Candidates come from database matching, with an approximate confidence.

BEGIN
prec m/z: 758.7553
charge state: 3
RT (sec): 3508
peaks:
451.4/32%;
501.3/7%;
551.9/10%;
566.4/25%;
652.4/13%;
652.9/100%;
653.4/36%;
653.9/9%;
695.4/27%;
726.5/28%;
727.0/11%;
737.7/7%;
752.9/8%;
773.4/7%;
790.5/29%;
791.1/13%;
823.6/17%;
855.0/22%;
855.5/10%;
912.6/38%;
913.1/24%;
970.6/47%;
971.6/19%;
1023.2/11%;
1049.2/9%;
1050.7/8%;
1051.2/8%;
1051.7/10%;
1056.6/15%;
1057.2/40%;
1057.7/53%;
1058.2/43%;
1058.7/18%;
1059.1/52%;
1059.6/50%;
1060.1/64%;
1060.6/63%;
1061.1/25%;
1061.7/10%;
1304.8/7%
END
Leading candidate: [TMTpro]-K[TMTpro]YTTSDFQEDK[TMTpro] (prob. 99%)
PTMs: a TMTpro tag on the N-terminus, a TMTpro tag on K1 and a TMTpro tag on K11; Elemental formula: C83[13C]21H163N17[15N]6O32; Monoisotopic mass: 2273.2361 Da; Precursor error: +3.5 ppm; Share of listed intensity explained: 41%; From protein: VWFA domain-containing protein (LOC715292, F6Q2F7); Location: 581-591; Species: Macaca mulatta; Precursor neutral mass: 2273.244 Da; Stretches of unproven order: Y2-T3, S5-D6
Ion assignments:
y1	451.4
b3(2+)	501.3
b4(2+)	551.9
y2	566.4
b6(2+)	652.9
y3	695.4
b7(2+)	726.5
b1	737.7
parent-H2O(3+)	752.9
b8(2+)	790.5
y4	823.6
b9(2+)	855.0
b10(2+)	912.6
y5	970.6
y5+i	971.6
b6	1304.8

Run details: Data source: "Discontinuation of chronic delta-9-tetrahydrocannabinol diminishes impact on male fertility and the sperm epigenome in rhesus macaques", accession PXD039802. The sample originates from Macaca mulatta. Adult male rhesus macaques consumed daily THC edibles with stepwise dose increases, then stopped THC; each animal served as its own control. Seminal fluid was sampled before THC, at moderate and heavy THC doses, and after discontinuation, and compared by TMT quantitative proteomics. Sample conditions: run type: fraction series; material: seminal fluid; mixed conditions: pre-THC, moderate THC, heavy THC and post-discontinuation samples plus pooled reference. Proteins were cut into peptides with trypsin. The mass spectrometer was Orbitrap Fusion. MS2 resolution: low (0.5 m/z tolerance).